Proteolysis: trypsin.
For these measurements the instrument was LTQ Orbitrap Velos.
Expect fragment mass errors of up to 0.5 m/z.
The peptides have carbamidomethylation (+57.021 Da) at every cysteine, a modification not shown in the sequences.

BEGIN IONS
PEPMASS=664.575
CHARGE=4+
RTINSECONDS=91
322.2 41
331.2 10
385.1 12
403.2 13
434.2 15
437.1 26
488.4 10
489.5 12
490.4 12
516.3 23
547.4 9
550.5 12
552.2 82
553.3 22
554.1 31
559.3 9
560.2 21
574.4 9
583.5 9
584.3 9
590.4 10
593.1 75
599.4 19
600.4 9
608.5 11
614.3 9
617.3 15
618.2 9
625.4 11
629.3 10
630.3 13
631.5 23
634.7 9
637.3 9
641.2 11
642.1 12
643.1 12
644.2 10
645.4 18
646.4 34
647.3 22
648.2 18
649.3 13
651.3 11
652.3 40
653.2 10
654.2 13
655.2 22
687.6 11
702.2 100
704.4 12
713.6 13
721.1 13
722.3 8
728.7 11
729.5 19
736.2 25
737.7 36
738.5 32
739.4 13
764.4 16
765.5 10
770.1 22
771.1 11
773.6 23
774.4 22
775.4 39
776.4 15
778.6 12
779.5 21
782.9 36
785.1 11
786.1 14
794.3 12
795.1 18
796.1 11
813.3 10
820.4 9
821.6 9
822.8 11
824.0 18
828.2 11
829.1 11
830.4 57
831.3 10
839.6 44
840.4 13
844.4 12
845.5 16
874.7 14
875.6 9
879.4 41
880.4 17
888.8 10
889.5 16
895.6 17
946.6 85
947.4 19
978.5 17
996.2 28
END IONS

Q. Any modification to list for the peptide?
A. No reportable modification.

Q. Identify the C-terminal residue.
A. R, arginine.

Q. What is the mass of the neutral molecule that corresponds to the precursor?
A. Subtract 1.00728 from the m/z and multiply the result by 4: 2654.271 Da.

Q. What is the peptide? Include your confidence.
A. TAEGGAEHVQPITGESIVDVLDDFR (confidence 0.99)

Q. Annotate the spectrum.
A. 322.2 y2; 437.1 y3; 552.2 y4; 764.4 y6; 879.4 y7; 978.5 y8; 646.4 b13(2+); 782.9 b16(2+); 839.6 b17(2+); 946.6 b19(2+); 996.2 b20(2+); 553.3 y4 M+1; 765.5 y6 M+1; 880.4 y7 M+1

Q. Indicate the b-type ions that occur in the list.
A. b13, b16, b17, b19 and b20.